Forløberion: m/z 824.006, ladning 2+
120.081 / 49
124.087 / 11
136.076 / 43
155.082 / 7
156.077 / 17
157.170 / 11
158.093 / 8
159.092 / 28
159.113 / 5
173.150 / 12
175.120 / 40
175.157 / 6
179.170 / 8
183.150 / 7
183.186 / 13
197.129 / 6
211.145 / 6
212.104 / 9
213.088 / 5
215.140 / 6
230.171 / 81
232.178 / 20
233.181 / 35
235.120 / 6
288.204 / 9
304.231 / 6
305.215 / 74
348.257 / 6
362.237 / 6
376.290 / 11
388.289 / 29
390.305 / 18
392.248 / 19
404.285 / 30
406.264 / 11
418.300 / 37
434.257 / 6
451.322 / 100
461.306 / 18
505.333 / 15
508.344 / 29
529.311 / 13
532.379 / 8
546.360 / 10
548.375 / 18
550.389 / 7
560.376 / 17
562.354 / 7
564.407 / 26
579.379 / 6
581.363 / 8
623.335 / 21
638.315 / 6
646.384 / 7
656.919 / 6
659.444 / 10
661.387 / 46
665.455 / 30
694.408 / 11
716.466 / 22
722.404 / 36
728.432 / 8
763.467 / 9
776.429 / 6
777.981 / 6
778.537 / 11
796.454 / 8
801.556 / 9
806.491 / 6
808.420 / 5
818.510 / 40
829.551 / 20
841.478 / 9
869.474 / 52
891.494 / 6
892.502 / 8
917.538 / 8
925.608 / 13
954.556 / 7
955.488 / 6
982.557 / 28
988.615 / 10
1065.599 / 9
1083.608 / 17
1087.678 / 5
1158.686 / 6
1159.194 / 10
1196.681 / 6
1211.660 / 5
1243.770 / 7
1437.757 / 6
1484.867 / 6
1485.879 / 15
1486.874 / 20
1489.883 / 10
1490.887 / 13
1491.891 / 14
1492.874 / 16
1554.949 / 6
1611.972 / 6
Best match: [TMTpro]-SSGSVFITLK[TMTpro] (0.99)
Mods: a TMTpro tag on the N-terminus and a TMTpro tag on K10
Backbone bonds with an ion: 7 of 9
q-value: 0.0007
Protein match: Signal recognition particle 14 kDa protein (Srp14, P16254)
Residues: 22-31
Species: Mus musculus
Annotated peaks: y1+ +K[TMTpro] = 451.322, y2+ +L = 564.407, y3+ +T = 665.455, y4+ +I = 778.537, y5+ +F = 925.608, b1+ +[TMTpro]-S = 392.248, b4+ +SGS = 623.335, b5+ +V = 722.404, b6+ +F = 869.474, b7+ +I = 982.557, b8+ +T = 1083.608, b9+ +L = 1196.681, b8-H2O+ = 1065.599, a5+ = 694.408, a6+ = 841.478, a7+ = 954.556, immonium F = 120.081, whole tag = 305.215

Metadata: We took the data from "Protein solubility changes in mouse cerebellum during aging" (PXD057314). Sample: Mus musculus. Sample conditions: run type: fraction series; material: cerebellum; fraction: 30. The peptides result from digestion with trypsin. Acquisition details: instrument Orbitrap Exploris 480, fragmentation HCD.